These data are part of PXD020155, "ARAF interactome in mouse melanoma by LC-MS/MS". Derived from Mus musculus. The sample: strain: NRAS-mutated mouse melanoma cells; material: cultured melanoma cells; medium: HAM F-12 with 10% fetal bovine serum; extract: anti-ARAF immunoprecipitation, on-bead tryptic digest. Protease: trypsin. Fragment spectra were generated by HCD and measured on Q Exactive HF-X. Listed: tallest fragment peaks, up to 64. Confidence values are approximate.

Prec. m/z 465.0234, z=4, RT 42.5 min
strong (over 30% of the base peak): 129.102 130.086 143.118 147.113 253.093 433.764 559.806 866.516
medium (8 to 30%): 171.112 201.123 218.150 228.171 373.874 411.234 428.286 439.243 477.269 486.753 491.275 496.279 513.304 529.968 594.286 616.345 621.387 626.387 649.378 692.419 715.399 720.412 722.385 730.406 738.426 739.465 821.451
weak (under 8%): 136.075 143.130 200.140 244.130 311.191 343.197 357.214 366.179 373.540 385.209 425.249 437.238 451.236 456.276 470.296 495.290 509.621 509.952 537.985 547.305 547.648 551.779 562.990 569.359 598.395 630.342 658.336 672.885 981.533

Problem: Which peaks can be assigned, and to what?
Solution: 129.10 y1-H2O | 130.09 y1-NH3 | 143.12 a2 | 147.11 y1 | 171.11 b2 | 200.14 y2-H2O | 201.12 y2-NH3 | 218.15 y2 | 228.17 internal VK | 244.13 internal KD | 253.09 internal HD | 343.20 internal VKD | 357.21 internal KDI | 366.18 internal IHD | 373.54 y11(3+) | 373.87 y11(3+) 13C | 411.23 y12(3+) | 425.25 y9-NH3(2+) | 428.29 y4 | 433.76 y9(2+) | 439.24 internal PGRGA | 470.30 internal KDII | 477.27 b14(3+) | 491.28 y10(2+) | 495.29 b5-H2O | 496.28 b9(2+) | 509.62 b15(3+) | 509.95 b15(3+) 13C | 513.30 b5 | 529.97 y15(3+) | 547.31 b16(3+) | 559.81 y11(2+) | 562.99 y16(3+) | 598.40 a6 | 616.35 y12(2+) | 626.39 b6 | 672.89 y13(2+) | 715.40 b14(2+) | 730.41 y14(2+) | 739.47 b7 | 866.52 y9 | 981.53 y10

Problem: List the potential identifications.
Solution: GIVKDIIHDPGRGAPLAK - 99%

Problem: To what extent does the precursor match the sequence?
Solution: The calculated m/z is 465.0231, so the error is +0.7 ppm.

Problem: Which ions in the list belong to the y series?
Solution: y1, y2, y4, y9, y10, y11, y12, y13, y14, y15 and y16.

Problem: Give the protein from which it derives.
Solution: Large ribosomal subunit protein uL2 (Rpl8, P62918), residues 43 to 60 (other genes whose proteins hold it: 1).

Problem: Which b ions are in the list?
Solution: b2, b5, b6, b7, b9, b14, b15 and b16.